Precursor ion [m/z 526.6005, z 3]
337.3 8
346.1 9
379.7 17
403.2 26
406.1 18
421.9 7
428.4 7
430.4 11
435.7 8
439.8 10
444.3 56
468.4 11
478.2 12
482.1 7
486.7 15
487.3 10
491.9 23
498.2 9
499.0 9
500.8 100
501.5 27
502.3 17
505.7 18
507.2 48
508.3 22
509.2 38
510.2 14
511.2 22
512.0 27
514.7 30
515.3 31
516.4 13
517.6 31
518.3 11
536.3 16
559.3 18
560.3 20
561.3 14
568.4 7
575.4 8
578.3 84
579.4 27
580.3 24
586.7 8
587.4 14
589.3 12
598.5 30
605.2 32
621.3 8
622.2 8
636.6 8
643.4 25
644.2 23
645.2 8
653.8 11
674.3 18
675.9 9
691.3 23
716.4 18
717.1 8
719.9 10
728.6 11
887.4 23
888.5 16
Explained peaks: {"406.1": "y3", "507.2": "y4", "578.3": "y5", "691.3": "y6", "346.1": "y6++", "468.4": "y8++", "589.3": "y10++", "643.4": "b5", "379.7": "b6++", "887.4": "b7", "444.3": "b7++", "500.8": "b8++", "536.3": "b9++", "586.7": "b10++", "716.4": "b12++", "337.3": "y6-H2O++", "508.3": "y4 13C", "579.4": "y5 13C", "888.5": "b7 13C"}
Possible identities:
  [Carbamidomethyl]-SKQLEDELATMQK	0.45
  SK[Carbamidomethyl]QLEDELATMQK	0.35
Too few site-determining ions to place the modification firmly.

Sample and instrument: Source organism: Mus musculus. Proteins were digested with trypsin. MS instrument: LTQ Orbitrap Elite | fragmentation: CID. Low-resolution MS/MS; allow 0.5 m/z on fragment masses.